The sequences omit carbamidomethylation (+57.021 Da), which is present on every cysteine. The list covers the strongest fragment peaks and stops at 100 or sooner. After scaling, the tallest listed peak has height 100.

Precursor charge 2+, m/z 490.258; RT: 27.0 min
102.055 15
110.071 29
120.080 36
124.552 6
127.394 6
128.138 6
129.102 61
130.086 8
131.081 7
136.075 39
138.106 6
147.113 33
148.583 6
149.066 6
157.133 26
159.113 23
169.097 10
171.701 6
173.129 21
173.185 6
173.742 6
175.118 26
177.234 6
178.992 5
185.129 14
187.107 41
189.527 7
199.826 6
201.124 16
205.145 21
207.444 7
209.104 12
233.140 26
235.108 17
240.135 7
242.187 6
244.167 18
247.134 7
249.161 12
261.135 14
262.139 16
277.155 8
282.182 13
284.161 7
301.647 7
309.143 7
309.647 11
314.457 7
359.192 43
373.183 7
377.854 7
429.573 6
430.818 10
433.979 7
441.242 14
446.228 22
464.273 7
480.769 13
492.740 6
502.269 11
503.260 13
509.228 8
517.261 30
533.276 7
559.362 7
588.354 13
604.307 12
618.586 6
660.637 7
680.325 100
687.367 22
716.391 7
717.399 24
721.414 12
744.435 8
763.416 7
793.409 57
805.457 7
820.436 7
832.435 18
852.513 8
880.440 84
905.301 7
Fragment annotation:
147.113,y1 +K
262.139,y2 +D
359.192,y3 +P
446.228,y4 +S
517.261,y5 +A
680.325,y6 +Y
793.409,y7 +I
880.440,y8 +S
187.107,b2 +VS
129.102,y1-H2O
130.086,y1-NH3
169.097,b2-H2O
282.182,b3-H2O
159.113,a2
136.075,Y immonium
Assignment: VSIYASPDK (firm, 99%)
Modifications: none; Intensity explained: 44%; Backbone bonds with an ion: 8 of 8; Precursor neutral mass: 978.501 Da; Order not shown by the fragments: none

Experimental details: The material is from Homo sapiens. The peptides come from proteins digested with trypsin. Fragmentation | HCD.